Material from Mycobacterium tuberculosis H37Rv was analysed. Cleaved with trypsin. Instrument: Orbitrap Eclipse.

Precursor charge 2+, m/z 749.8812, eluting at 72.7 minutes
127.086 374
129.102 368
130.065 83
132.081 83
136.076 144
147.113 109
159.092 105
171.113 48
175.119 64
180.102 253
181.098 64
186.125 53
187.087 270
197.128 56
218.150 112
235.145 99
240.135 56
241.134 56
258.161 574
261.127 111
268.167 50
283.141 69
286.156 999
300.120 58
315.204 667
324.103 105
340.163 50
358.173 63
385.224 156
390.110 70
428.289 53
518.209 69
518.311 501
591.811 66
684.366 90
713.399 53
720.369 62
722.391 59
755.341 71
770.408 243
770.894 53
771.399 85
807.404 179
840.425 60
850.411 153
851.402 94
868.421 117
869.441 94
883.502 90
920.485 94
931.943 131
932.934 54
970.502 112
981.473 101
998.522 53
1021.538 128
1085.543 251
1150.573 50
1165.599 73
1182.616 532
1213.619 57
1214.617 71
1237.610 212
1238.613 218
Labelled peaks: 175.119 = y1 +R; 722.391 = y6; 869.441 = y7 +F; 970.502 = y8 +T; 1085.543 = y9 +D; 1213.619 = y10 +K; 129.102 = a2; 1214.617 = y10 isotope
Sequence: GVEKDTFFETVAR
Confidence in the match: 90%
Competing matches: none close
PTMs: none
Formula: C67H103N17O22
Error: +1.0 ppm
Intensity explained: 11%
Bonds covered: 6 of 12
From protein: Probable acyl-CoA dehydrogenase FadE4 (fadE4, P96414)
Residues: 352-364
Observed mass: 1497.748 Da
Probably mixed in: LM[+15.9949]SETLSSDPVFR, charge 2, m/z 749.37; its peaks: 261.127 = b2; 518.311 = y4; 720.369 = y6; 807.404 = y7; 920.485 = y8; 1021.538 = y9; 1150.573 = y10; 1237.610 = y11